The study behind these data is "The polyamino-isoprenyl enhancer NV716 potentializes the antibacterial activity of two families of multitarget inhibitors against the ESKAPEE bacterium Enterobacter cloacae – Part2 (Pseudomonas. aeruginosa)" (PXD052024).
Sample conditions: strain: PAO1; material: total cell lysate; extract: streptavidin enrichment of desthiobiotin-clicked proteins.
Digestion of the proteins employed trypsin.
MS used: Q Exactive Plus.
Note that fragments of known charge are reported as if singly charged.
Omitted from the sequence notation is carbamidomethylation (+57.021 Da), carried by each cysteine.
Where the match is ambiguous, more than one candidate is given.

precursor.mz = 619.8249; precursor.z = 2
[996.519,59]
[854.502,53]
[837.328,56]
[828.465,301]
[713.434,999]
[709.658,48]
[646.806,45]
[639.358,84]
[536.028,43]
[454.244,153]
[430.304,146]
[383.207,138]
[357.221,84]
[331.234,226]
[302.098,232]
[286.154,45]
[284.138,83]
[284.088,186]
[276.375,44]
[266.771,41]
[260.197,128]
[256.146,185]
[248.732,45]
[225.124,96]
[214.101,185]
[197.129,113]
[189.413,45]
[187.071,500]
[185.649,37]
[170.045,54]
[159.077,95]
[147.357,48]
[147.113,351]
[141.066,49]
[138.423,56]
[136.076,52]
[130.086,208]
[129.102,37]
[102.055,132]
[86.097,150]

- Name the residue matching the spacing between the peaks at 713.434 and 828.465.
  The gap comes to 115.031. The residue that fits is aspartate (D), residue mass 115.027.

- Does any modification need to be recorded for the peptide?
  Yes, it is modified: cyclisation to pyroglutamate on the N-terminus.

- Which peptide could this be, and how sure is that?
  * (-17.03)-QLGEDPWVAIK, 0.99

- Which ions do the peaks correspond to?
  86.097  Imm-L/I
102.055  Imm-E
129.102  y1-H2O
130.086  y1-NH3
147.113  y1
159.077  GE-CO internal
187.071  GE internal
197.129  a2
225.124  b2
256.146  PW-CO internal
260.197  y2
284.088  GED-H2O internal
284.138  PW internal
286.154  WV internal
302.098  GED internal
331.234  y3
357.221  y6^2+
383.207  PWV internal
430.304  y4
454.244  PWVA internal
713.434  y6
828.465  y7
996.519  y9-H2O